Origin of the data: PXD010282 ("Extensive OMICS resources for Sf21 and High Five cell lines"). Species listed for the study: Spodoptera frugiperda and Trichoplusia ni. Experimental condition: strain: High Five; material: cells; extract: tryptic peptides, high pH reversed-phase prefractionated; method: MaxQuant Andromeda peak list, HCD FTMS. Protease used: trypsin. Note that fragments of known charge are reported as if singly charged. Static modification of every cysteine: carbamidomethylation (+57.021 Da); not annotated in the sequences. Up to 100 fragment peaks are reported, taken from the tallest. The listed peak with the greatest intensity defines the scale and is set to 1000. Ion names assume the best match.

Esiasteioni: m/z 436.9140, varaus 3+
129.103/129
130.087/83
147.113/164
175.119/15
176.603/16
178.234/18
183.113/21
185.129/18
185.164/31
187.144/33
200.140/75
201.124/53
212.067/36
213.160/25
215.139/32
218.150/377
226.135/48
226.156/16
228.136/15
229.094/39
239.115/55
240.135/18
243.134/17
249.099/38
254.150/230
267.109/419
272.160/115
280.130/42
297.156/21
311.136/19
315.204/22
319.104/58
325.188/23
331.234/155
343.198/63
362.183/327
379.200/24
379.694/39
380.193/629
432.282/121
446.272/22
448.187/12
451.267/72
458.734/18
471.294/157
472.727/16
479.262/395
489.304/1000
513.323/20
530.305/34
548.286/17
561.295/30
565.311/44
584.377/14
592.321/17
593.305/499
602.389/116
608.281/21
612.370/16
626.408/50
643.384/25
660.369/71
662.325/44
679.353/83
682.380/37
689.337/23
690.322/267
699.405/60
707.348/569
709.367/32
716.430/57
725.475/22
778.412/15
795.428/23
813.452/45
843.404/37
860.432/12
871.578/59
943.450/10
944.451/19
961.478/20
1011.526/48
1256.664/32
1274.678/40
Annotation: 147.113 (y1), 218.150 (y2), 331.234 (y3), 432.282 (y4), 489.304 (y5), 602.389 (y6), 716.430 (y7), 267.109 (b2), 380.193 (b3), 479.262 (b4), 240.135 (b4++), 593.305 (b5), 297.156 (b5++), 707.348 (b6), 129.103 (y1-H2O), 130.087 (y1-NH3), 200.140 (y2-H2O), 201.124 (y2-NH3), 471.294 (y5-H2O), 584.377 (y6-H2O), 699.405 (y7-NH3), 813.452 (y8-NH3), 249.099 (b2-H2O), 362.183 (b3-H2O), 689.337 (b6-H2O), 690.322 (b6-NH3), 860.432 (b8-NH3), 961.478 (b9-NH3), 239.115 (a2), 451.267 (a4), 565.311 (a5), 679.353 (a6), 185.129 (int IA), 185.164 (int LV-CO), 187.144 (int TI-CO), 213.160 (int LV), 215.139 (int TI), 228.136 (int NL), 229.094 (int NN), 243.134 (int EL), 254.150 (int LGT-H2O), 272.160 (int LGT), 343.198 (int GTIA)
Leading candidate: HELVNNLGTIAK (0.99)
Modifications: none
Molecular formula: C57H97N17O18
Monoisotopic mass: 1307.7197 Da
Precursor error: +0.3 ppm
Intensity explained: 85%
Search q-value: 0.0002
Source protein: Endoplasmin (LOC113506484, A0A7E5WWA9)
Position in protein: 161-172
Order taken from the database: H1-E2